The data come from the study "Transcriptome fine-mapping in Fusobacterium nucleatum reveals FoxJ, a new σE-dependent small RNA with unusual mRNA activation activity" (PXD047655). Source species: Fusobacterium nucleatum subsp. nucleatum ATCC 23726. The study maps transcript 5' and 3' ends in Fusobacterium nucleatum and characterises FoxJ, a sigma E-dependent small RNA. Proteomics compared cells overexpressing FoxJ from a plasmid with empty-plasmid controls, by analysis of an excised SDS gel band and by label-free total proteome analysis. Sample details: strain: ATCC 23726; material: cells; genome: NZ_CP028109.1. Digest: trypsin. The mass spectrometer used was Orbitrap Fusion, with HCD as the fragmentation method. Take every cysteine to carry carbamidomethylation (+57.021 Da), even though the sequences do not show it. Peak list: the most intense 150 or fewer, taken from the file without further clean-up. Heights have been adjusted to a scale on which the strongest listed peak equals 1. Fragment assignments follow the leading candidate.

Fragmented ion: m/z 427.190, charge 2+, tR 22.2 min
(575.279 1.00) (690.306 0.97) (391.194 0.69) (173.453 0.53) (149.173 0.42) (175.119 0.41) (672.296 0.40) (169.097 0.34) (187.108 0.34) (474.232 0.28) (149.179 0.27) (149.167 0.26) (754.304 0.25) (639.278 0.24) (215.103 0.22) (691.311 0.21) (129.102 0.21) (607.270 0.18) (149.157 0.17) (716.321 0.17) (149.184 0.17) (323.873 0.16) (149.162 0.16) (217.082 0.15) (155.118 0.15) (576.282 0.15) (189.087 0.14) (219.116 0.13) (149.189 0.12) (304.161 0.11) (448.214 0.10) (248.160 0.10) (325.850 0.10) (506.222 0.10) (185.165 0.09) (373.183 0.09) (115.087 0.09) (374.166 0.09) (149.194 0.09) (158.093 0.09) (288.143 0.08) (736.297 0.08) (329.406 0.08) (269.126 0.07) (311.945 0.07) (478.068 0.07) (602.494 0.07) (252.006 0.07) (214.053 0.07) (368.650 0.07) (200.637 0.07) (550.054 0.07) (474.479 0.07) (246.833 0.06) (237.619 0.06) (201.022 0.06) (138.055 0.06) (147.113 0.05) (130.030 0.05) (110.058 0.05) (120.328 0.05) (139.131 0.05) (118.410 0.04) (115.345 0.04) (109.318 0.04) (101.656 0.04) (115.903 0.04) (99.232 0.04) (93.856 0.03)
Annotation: 158.093 y1-NH3; 175.119 y1; 187.108 a2; 215.103 b2; 304.161 y2; 368.650 y6-H2O++; 373.183 y3-H2O; 374.166 y3-NH3; 391.194 y3; 474.232 y4-CH4SO; 575.279 y5-CH4SO; 576.282 y5-CH4SO isotope; 639.278 y5; 690.306 y6-CH4SO; 691.311 y6-CH4SO isotope; 736.297 y6-H2O; 754.304 y6
Best match: VDTM(ox)SER
Probability correct: 99%
Molecular formula: C32H56N10O15S
Theoretical neutral mass: 852.3647 Da
Share of listed intensity explained: 45%
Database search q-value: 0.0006
Organism: Fusobacterium nucleatum
Observed mass: 852.365 Da
Order not shown by the fragments: T3-M4